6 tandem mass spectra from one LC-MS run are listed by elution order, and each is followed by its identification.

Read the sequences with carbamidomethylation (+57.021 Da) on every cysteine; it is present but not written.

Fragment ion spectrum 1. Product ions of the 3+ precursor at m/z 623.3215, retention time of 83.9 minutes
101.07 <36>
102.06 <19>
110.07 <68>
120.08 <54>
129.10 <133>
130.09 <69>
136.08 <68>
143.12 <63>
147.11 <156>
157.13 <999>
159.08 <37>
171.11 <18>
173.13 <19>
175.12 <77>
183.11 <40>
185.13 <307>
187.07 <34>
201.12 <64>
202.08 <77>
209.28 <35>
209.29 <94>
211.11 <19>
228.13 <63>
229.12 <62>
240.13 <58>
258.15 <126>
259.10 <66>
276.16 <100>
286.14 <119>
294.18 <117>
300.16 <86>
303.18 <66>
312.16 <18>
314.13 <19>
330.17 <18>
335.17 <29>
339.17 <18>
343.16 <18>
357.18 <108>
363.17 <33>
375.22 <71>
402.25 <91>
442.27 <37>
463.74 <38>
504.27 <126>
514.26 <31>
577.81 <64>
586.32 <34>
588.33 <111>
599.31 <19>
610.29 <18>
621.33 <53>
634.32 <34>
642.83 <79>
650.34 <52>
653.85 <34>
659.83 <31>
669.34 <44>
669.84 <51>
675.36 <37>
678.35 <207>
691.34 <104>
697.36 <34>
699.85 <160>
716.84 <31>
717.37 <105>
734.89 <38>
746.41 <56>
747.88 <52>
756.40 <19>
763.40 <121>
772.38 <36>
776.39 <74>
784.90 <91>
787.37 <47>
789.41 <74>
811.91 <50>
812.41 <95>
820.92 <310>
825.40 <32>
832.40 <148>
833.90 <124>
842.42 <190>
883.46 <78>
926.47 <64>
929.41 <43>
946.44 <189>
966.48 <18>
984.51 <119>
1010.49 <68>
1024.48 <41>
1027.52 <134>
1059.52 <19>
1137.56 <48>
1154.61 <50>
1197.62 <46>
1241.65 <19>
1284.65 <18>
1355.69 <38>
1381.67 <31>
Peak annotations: {"y1 +K": 147.11, "y2 +E": 276.16, "y3 +V": 375.22, "y4 +E": 504.27, "y7 +AGR[+0.9840]": 789.41, "y8 +H": 926.47, "y8++": 463.74, "y9 +T": 1027.52, "y9++": 514.26, "y11 +GI": 1197.62, "y11++": 599.31, "y12 +S": 1284.65, "y12++": 642.83, "y13++ +N": 699.85, "y14++ +I": 756.40, "y15++ +G": 784.90, "y16++ +D": 842.42, "b2 +AL": 185.13, "b3 +D": 300.16, "b4 +G": 357.18, "y1-H2O": 129.10, "y1-NH3": 130.09, "y2-H2O": 258.15, "y7-NH3": 772.38, "y9-NH3": 1010.49, "y12-NH3++": 634.32, "y13-NH3": 1381.67, "y13-NH3++": 691.34, "y14-NH3++": 747.88, "y15-NH3++": 776.39, "y16-NH3++": 833.90, "b4-H2O": 339.17, "a2": 157.13, "int. GI-CO": 143.12, "int. GI": 171.11, "int. LD-CO": 201.12, "int. NS": 202.08, "int. IN": 228.13, "int. LD": 229.12, "int. NSG": 259.10, "int. LDG": 286.14, "immonium E": 102.06, "immonium H": 110.07}
Best match: ALDGINSGITHAGR[+0.9840]EVEK - firm
Modified residues: citrullination on R14
Stretches of unproven order: A1-L2, G8-I9, A12-R14
Another precursor seems to contribute: ADLNDEWVQR [z=2] - y1 175.12, b2 187.07, y2 303.18, y3 402.25, y4 588.33, y5 717.37, y6 832.40, y7 946.44, y8 1059.52

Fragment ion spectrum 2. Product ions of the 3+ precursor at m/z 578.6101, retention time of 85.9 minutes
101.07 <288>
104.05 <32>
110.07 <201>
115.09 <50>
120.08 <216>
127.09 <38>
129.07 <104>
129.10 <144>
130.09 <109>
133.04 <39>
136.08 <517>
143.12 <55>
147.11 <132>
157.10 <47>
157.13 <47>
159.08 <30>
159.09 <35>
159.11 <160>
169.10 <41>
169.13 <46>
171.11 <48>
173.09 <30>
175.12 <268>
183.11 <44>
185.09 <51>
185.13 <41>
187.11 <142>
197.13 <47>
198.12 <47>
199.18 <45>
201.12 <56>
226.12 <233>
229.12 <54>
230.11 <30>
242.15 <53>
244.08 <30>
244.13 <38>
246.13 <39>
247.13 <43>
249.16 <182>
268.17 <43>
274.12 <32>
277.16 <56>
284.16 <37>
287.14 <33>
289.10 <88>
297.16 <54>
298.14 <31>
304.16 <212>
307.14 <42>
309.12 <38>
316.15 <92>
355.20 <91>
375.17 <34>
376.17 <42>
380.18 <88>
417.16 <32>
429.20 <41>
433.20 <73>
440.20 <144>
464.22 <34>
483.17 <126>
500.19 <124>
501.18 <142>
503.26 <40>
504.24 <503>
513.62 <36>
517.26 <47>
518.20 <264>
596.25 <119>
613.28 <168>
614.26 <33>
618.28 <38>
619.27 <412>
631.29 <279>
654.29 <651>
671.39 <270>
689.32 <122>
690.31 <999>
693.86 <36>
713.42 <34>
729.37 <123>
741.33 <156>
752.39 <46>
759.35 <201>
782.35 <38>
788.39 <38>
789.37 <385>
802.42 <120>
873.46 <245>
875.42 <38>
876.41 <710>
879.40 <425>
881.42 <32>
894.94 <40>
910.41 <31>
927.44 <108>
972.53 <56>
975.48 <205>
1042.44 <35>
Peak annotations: {"y1 +R": 175.12, "y2 +Q[+0.9840]": 304.16, "y3 +E": 433.20, "y4 +A": 504.24, "y5 +D": 619.27, "y6 +A": 690.31, "y7 +V": 789.37, "y8 +S": 876.41, "y9 +V": 975.48, "b2 +QC": 289.10, "b3 +Q": 417.16, "b4 +T": 518.20, "b5 +L": 631.29, "b6 +Q": 759.35, "y2-NH3": 287.14, "b4-H2O": 500.19, "b4-NH3": 501.18, "b5-H2O": 613.28, "b5-NH3": 614.26, "b6-H2O": 741.33, "b8-H2O": 927.44, "a1": 101.07, "int. VA-CO": 143.12, "int. VS-CO": 159.11, "int. VS-H2O": 169.10, "int. VA": 171.11, "int. VS": 187.11, "int. QT": 230.11, "int. LQ": 242.15, "immonium C(cam)": 133.04}
Best match: QCQTLQVSVADAEQ[+0.9840]R - firm
Modified residues: deamidation on Q14
Stretches of unproven order: Q1-C2

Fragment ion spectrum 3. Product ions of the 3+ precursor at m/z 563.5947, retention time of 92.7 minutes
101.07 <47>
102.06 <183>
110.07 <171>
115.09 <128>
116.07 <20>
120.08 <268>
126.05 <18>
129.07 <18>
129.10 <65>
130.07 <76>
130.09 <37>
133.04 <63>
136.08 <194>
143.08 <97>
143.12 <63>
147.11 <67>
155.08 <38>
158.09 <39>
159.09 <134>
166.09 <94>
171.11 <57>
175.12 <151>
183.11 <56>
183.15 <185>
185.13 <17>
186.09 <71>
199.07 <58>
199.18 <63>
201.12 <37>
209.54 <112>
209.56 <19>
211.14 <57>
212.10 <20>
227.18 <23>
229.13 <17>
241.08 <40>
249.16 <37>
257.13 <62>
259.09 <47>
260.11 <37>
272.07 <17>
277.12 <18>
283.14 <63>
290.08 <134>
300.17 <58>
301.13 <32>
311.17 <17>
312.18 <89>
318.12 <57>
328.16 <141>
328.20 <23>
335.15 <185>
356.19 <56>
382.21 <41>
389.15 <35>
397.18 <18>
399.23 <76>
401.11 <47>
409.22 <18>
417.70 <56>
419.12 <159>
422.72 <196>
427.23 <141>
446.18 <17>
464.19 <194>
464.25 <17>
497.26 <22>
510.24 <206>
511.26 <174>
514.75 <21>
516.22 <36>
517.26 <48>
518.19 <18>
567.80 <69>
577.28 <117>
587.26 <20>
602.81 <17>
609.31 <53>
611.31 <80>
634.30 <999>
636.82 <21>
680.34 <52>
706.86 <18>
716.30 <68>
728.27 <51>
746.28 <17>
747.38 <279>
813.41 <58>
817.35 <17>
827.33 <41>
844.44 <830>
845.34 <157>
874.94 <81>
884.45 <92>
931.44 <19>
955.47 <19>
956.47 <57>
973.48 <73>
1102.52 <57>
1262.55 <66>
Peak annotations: {"y1 +R": 175.12, "y2 +C": 335.15, "y3 +E": 464.19, "y4 +L": 577.28, "y5 +G": 634.30, "y6 +L": 747.38, "y7 +P": 844.44, "y7++": 422.72, "y8 +Q[+0.9840]": 973.48, "y9 +E": 1102.52, "y10 +C": 1262.55, "b2 +AA": 143.08, "b4 +GG": 257.13, "b5 +A": 328.16, "b6 +V": 427.23, "b7 +C": 587.26, "b8 +E": 716.30, "b9 +Q[+0.9840]": 845.34, "y1-NH3": 158.09, "y2-NH3": 318.12, "y3-H2O": 446.18, "y8-H2O": 955.47, "b6-H2O": 409.22, "b9-H2O": 827.33, "a2": 115.09, "a4": 229.13, "a5": 300.17, "a6": 399.23, "a9": 817.35, "int. AG-CO": 101.07, "int. AG": 129.07, "int. AV-CO": 143.12, "int. AV": 171.11, "int. PL-CO": 183.15, "int. AGG": 186.09, "int. PL": 211.14, "int. EQ[+0.9840]-H2O": 241.08, "int. EQ[+0.9840]": 259.09, "int. VC": 260.11, "int. CE-H2O": 272.07, "int. CE": 290.08, "int. VCE": 389.15, "int. CEQ[+0.9840]-H2O": 401.11, "int. CEQ[+0.9840]": 419.12, "int. VCEQ[+0.9840]": 518.19, "immonium E": 102.06, "immonium C(cam)": 133.04}
Best match: AAGGAVCEQ[+0.9840]PLGLECR - firm
Modified residues: deamidation on Q9
Stretches of unproven order: none

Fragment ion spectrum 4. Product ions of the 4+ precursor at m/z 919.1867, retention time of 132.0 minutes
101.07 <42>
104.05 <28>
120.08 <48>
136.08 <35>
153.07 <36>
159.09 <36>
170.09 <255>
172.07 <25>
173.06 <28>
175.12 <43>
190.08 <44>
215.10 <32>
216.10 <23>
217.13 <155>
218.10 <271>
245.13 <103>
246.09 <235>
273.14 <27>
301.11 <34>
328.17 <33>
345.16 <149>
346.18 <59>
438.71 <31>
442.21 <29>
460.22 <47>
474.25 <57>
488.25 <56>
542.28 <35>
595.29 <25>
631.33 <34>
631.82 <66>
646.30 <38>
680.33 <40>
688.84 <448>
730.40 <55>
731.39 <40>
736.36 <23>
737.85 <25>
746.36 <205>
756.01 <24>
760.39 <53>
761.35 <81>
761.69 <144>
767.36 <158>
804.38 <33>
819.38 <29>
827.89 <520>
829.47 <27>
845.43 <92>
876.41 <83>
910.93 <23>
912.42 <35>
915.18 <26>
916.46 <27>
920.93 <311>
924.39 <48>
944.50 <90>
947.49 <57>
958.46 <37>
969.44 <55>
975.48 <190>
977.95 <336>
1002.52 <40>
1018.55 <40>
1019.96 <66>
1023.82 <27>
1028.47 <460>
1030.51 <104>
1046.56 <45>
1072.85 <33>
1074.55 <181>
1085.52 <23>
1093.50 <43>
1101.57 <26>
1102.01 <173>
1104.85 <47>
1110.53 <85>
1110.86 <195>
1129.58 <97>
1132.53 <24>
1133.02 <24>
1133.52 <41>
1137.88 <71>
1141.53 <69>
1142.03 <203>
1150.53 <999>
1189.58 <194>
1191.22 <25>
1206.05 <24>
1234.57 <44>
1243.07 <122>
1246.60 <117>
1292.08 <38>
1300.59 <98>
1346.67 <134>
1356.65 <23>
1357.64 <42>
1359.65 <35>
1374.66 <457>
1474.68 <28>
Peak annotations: {"y1 +R": 175.12, "y3 +GN": 346.18, "y12++": 631.82, "y13++ +N": 688.84, "y14++ +D": 746.36, "y15++ +Y": 827.89, "y16++ +W": 920.93, "y17++ +N": 977.95, "y18++ +T": 1028.47, "y19++ +F": 1102.01, "y20++ +P": 1150.53, "y20+++": 767.36, "y22++ +GQ": 1243.07, "y23++ +D": 1300.59, "y29+++": 1110.53, "b2 +NM": 246.09, "b3 +V": 345.16, "b7": 876.41, "b7++": 438.71, "b8 +V": 975.48, "b8++": 488.25, "b9 +V": 1074.55, "b10 +D": 1189.58, "b10++": 595.29, "b11 +G": 1246.60, "b12 +Q": 1374.66, "b13++ +P": 736.36, "y5-NH3": 542.28, "y7-NH3": 760.39, "y13-NH3": 1359.65, "y13-NH3++": 680.33, "y14-NH3": 1474.68, "y14-NH3++": 737.85, "y15-NH3++": 819.38, "y16-NH3++": 912.42, "y17-NH3++": 969.44, "y18-NH3++": 1019.96, "y19-NH3++": 1093.50, "y20-H2O++": 1141.53, "y20-NH3++": 1142.03, "y21-NH3++": 1206.05, "y22-NH3++": 1234.57, "y23-NH3++": 1292.08, "b8-NH3": 958.46, "b12-H2O": 1356.65, "b12-NH3": 1357.64, "a2": 218.10, "a8": 947.49, "a9": 1046.56, "a12": 1346.67, "int. NG": 172.07, "int. DG": 173.06, "int. VD": 215.10, "int. TN": 216.10, "int. PF-CO": 217.13, "int. PF": 245.13, "int. DGQ": 301.11, "int. PFTN": 460.22, "int. PFTNW": 646.30, "immonium Q": 101.07, "immonium M": 104.05, "immonium F": 120.08, "immonium Y": 136.08, "immonium W": 159.09, "y29+++ M+1": 1110.86}
Best match: NMVNFRNVVDGQPFTNWYDNGSNQVAFGRGNR - good
Modified residues: none
Stretches of unproven order: N1-M2, N4-N7, G21-R29, G30-N31

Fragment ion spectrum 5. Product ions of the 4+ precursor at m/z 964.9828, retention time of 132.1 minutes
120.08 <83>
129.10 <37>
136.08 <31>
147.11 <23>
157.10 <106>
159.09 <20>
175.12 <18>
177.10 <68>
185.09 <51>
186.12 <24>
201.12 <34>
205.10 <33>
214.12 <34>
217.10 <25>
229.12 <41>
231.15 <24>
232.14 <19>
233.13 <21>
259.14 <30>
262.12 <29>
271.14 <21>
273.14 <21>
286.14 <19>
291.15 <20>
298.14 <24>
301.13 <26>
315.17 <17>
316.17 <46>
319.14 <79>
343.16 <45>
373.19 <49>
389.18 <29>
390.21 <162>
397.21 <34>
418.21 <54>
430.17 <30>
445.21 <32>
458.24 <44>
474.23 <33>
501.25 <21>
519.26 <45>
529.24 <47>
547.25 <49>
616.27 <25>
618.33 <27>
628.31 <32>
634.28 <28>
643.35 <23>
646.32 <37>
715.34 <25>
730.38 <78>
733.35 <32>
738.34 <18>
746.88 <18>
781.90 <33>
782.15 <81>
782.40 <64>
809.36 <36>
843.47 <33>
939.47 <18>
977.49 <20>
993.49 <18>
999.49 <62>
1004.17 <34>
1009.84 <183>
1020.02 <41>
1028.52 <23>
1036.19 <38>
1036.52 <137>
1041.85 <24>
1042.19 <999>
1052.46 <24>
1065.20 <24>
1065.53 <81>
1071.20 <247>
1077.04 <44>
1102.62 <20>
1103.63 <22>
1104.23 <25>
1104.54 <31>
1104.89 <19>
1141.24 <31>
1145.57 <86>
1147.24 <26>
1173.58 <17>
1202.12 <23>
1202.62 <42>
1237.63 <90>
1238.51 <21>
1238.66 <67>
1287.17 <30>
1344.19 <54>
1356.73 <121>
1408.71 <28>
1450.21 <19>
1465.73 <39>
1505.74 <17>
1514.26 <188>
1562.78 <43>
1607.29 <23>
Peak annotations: {"y1 +K": 147.11, "y3 +SY": 397.21, "y15++": 1020.02, "y16++ +N": 1077.04, "y17++ +H": 1145.57, "y18++ +I": 1202.12, "y19++ +A": 1237.63, "y20++ +V": 1287.17, "y21++ +N": 1344.19, "y22++ +E": 1408.71, "y22+++": 939.47, "y23++ +N": 1465.73, "y23+++": 977.49, "y24++ +P": 1514.26, "y24+++": 1009.84, "y25++ +P": 1562.78, "y25+++": 1042.19, "y26+++ +S": 1071.20, "y27+++ +V": 1104.23, "y28+++ +Q[+0.9840]": 1147.24, "b2 +GF": 205.10, "b3 +G": 262.12, "b4 +G": 319.14, "b5 +V": 418.21, "b6 +Q[+0.9840]": 547.25, "b7 +V": 646.32, "b8 +S": 733.35, "y1-H2O": 129.10, "y24-NH3++": 1505.74, "b4-H2O": 301.13, "b6-H2O": 529.24, "b7-H2O": 628.31, "b8-H2O": 715.34, "a2": 177.10, "a4": 291.15, "a5": 390.21, "a6": 519.26, "a7": 618.33, "int. GV": 157.10, "int. SP": 185.09, "int. NV-CO": 186.12, "int. VQ[+0.9840]-CO": 201.12, "int. NV": 214.12, "int. VQ[+0.9840]": 229.12, "int. GVQ[+0.9840]": 286.14, "int. ENV": 343.16, "int. YQP": 389.18, "immonium F": 120.08, "immonium Y": 136.08, "immonium W": 159.09, "y18++ M+1": 1202.62}
Best match: GFGGVQ[+0.9840]VSPPNENVAIHNPFRPWWERYQPVSYK - firm
Modified residues: deamidation on Q6
Stretches of unproven order: G1-F2, P19-V30, S31-Y32

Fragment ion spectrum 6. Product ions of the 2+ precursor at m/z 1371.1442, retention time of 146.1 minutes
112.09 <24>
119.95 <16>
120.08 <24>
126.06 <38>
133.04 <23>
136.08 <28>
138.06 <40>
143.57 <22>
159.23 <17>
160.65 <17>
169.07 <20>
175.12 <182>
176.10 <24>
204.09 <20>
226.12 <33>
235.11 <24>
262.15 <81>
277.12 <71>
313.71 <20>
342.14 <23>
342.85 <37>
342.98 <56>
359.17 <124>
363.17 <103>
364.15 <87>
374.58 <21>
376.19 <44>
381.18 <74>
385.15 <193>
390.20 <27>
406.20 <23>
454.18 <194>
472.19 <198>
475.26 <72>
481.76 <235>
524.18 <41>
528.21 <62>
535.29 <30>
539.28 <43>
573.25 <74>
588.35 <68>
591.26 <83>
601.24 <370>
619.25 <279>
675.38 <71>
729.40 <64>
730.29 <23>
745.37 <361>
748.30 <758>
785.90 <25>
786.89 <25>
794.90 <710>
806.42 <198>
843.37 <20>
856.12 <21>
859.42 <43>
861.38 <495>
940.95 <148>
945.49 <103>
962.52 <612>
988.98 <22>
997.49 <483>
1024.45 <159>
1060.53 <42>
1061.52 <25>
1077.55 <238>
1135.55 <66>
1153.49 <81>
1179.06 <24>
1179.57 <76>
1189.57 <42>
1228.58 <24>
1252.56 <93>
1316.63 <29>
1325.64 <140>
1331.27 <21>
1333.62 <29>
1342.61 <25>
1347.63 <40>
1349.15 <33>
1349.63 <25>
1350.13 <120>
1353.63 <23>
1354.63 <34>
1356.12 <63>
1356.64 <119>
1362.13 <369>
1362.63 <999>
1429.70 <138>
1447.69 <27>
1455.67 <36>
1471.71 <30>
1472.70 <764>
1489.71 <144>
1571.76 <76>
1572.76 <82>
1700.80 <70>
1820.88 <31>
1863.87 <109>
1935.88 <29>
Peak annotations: {"y1 +R": 175.12, "y2 +S": 262.15, "y3 +N": 376.19, "y4 +V": 475.26, "y5 +L": 588.35, "y6 +S": 675.38, "y7 +M": 806.42, "y8 +R": 962.52, "y9 +D": 1077.55, "y12 +PWE": 1489.71, "y12++": 745.37, "y13++ +V": 794.90, "y14++ +E": 859.42, "y15++ +Y": 940.95, "y16++ +I": 997.49, "y18++ +FE": 1135.55, "y19++ +S": 1179.06, "b3 +[-17.0265]-QLC": 385.15, "b4 +S": 472.19, "b5 +F": 619.25, "b6 +E": 748.30, "b7 +I": 861.38, "b8 +Y": 1024.45, "b9 +E": 1153.49, "b10 +V": 1252.56, "y3-NH3": 359.17, "y8-NH3": 945.49, "y9-NH3": 1060.53, "y10-NH3": 1189.57, "y12-H2O": 1471.71, "y12-NH3": 1472.70, "y13-NH3": 1571.76, "y13-H2O++": 785.90, "y14-NH3": 1700.80, "y15-NH3": 1863.87, "y16-NH3++": 988.98, "b4-H2O": 454.18, "b5-H2O": 601.24, "b6-H2O": 730.29, "b7-H2O": 843.37, "a5": 591.26, "p-H2O++": 1362.13, "p-NH3++": 1362.63, "int. SF": 235.11, "int. FE": 277.12, "int. SFE": 364.15, "int. FEI": 390.20, "int. EIY": 406.20, "int. CSFE": 524.18, "int. PWED": 528.21, "immonium R-NH3": 112.09, "immonium F": 120.08, "immonium C(cam)": 133.04, "immonium Y": 136.08, "y13-NH3 M+1": 1572.76}
Best match: [-17.0265]-QLCSFEIYEVPWEDRMSLVNSR - firm
Modified residues: cyclisation to pyroglutamate on the N-terminus
Stretches of unproven order: Q1-C3, P11-E13

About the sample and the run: The sample under study is from Homo sapiens. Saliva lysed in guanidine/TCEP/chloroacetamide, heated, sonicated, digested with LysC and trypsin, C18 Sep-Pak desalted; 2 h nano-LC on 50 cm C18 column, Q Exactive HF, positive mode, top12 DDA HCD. enzyme=trypsin. The fragmentation method was HCD.